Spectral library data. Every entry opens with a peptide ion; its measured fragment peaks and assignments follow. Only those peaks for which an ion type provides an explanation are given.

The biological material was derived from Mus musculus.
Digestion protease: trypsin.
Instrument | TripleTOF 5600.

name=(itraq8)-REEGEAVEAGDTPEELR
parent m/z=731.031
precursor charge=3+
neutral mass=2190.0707
mass;Intensity;assignment
175.118;16;y1+
199.108;11;int(TP)
288.206;28;y2+
417.247;12;y3+
546.299;13;y4+
573.328;10;b2-NH3+
643.333;40;y5+
702.376;9;b3-NH3+
719.406;10;b3+
724.357;16;b11++
744.395;71;y6+
759.393;7;b4-NH3+
776.410;9;b4+
859.407;12;y7+
877.477;18;a5+
888.427;13;b5-NH3+
905.470;60;b5+
916.429;45;y8+
959.466;15;b6-NH3+
976.507;100;b6+
987.474;57;y9+
1075.567;44;b7+
1098.499;21;y10-H2O+
1116.531;29;y10+
1204.609;38;b8+
1215.587;13;y11+
1275.661;15;b9+
1332.695;11;b10+
1447.705;14;b11+
//
ID confidence: almost certain, 99%

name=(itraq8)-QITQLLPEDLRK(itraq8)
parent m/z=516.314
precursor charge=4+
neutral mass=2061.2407
mass;Intensity;assignment
304.218;5;y2++
305.208;14;whole tag
342.128;16;int(PED)
405.274;8;a1+
433.267;100;b1+
451.315;14;y1+
546.346;22;b2+
629.392;16;b3-H2O+
647.391;8;b3+
720.499;9;y3+
757.446;6;b4-H2O+
775.463;14;b4+
1061.620;39;y6+
1174.705;5;y7+
1287.775;5;y8+
1398.814;4;y9-NH3+
//
ID confidence: almost certain, 99%

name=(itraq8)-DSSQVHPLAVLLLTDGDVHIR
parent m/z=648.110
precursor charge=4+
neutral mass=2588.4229
mass;Intensity;assignment
110.069;60;H immonium
175.117;28;y1+
183.148;17;int(PL-CO)
211.142;26;int(PL)
282.181;31;int(PLA)
288.202;15;y2+
305.210;13;whole tag
381.246;15;int(PLAV)
389.127;12;int(TDGD)
420.233;27;b1+
425.263;20;y3+
524.334;66;y4+
528.268;12;b7++
594.299;13;b3+
639.360;14;y5+
696.383;22;y6+
722.363;44;b4+
794.380;12;y7-NH3+
811.403;44;y7+
821.444;28;b5+
912.444;60;y8+
958.495;22;b6+
1025.542;37;y9+
1138.613;16;y10+
1168.611;39;b8+
1239.664;100;b9+
1310.734;25;a10+
1338.730;100;b10+
1451.800;28;b11+
//
ID confidence: almost certain, 99%

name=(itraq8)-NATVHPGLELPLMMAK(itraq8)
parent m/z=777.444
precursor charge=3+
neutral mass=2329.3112
mass;Intensity;assignment
110.071;83;H immonium
397.209;63;int(PGLE)
414.241;36;b5++
419.249;22;b1+
451.313;73;y1+
462.296;22;a2+
490.288;47;b2+
491.276;47;b7++
522.359;36;y2+
573.327;50;b3-H2O+
591.332;96;b3+
653.394;58;y3+
662.413;41;a4+
672.388;34;b4-H2O+
690.408;100;b4+
784.429;38;y4+
799.476;55;a5+
827.479;83;b5+
994.588;80;y6+
1066.632;22;a8+
1094.641;41;b8+
1223.664;88;b9+
1336.743;40;b10+
//
ID confidence: almost certain, 99%